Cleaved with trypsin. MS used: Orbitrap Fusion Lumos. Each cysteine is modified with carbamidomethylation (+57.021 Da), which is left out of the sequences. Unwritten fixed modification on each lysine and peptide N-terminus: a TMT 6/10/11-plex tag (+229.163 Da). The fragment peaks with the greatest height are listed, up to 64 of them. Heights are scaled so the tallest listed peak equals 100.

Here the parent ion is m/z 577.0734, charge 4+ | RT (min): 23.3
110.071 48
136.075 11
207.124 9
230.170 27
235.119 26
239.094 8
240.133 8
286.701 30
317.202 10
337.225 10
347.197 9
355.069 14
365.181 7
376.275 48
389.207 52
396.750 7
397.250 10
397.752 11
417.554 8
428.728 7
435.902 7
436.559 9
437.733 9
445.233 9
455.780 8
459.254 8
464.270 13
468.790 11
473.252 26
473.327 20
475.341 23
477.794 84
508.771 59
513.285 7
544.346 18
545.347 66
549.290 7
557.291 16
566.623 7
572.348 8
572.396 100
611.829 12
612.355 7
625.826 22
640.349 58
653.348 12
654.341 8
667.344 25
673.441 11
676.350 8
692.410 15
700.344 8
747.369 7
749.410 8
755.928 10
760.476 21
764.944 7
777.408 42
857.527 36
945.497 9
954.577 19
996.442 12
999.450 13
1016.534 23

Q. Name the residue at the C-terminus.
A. Lysine, i.e. K.

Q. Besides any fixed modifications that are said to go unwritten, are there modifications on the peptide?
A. Negative.

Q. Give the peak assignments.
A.
  376.28 y1
  475.34 y2
  572.40 y3
  286.70 y3²⁺
  673.44 y4
  337.23 y4²⁺
  760.48 y5
  857.53 y6
  954.58 y7
  477.79 y7²⁺
  764.94 y13²⁺
  317.20 b1
  640.35 b4
  777.41 b5
  389.21 b5²⁺
  437.73 b6²⁺
  945.50 b7
  473.25 b7²⁺
  1016.53 b8
  508.77 b8²⁺
  625.83 b10²⁺
  417.55 b10³⁺
  676.35 b11²⁺
  468.79 y7-H2O²⁺
  755.93 y13-H2O²⁺
  428.73 b6-H2O²⁺
  667.34 b11-H2O²⁺
  612.36 a4
  749.41 a5
  207.12 int HP-CO
  235.12 int HP
  240.13 int PAA
  110.07 immonium H
  230.17 intact tag

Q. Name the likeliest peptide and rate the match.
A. SPPEHPAAPHTPPSTPVK, 0.99

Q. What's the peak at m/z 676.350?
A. You are looking at b11²⁺ at m/z 676.350, which corresponds to the first 11 residues (SPPEHPAAPHT), charge 2+.

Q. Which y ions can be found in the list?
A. y1, y2, y3, y4, y5, y6, y7 and y13.

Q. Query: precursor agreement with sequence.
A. Calculated m/z 577.0731 implies an error of +0.6 ppm.

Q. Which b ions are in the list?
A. b1, b4, b5, b6, b7, b8, b10 and b11.